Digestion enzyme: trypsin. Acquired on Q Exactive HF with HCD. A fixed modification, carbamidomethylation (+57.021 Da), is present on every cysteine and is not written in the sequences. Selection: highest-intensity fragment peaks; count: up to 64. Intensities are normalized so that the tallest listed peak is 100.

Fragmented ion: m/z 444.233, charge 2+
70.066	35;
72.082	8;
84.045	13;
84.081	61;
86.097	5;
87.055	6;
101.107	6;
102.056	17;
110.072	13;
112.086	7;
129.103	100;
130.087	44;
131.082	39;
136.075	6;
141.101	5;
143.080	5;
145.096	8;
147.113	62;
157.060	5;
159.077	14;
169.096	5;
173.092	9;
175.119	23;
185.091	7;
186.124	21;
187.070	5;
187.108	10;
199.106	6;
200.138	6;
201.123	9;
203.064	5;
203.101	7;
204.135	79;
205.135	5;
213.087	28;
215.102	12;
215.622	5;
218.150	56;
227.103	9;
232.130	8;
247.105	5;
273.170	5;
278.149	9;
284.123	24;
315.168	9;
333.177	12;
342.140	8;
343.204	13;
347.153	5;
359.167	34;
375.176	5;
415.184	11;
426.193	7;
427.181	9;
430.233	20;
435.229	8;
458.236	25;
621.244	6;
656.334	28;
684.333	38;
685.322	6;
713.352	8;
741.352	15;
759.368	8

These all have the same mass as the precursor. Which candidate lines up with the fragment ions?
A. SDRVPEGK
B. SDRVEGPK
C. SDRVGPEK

Selected: A, SDRVPEGK. A count of matched b and y ions gives 12 for A, 8 for B and 8 for C.

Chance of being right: 99%
Peak labels: 147.113: y1 | 204.135: y2 | 333.177: y3 | 430.233: y4 | 215.622: y4^2 | 343.204: y6^2 | 203.064: b2 | 359.167: b3 | 458.236: b4 | 278.149: b5^2 | 684.333: b6 | 741.352: b7 | 129.103: y1-H2O | 130.087: y1-NH3 | 186.124: y2-H2O | 187.108: y2-NH3 | 315.168: y3-H2O | 342.140: b3-NH3 | 656.334: a6 | 435.229: precursor-H2O^2 | 159.077: int(EG-CO) | 187.070: int(EG) | 227.103: int(PE) | 284.123: int(PEG) | 70.066: imm. P | 72.082: imm. V | 84.045: imm. E-H2O | 84.081: imm. K-NH3 | 101.107: imm. K | 102.056: imm. E | 112.086: imm. R-NH3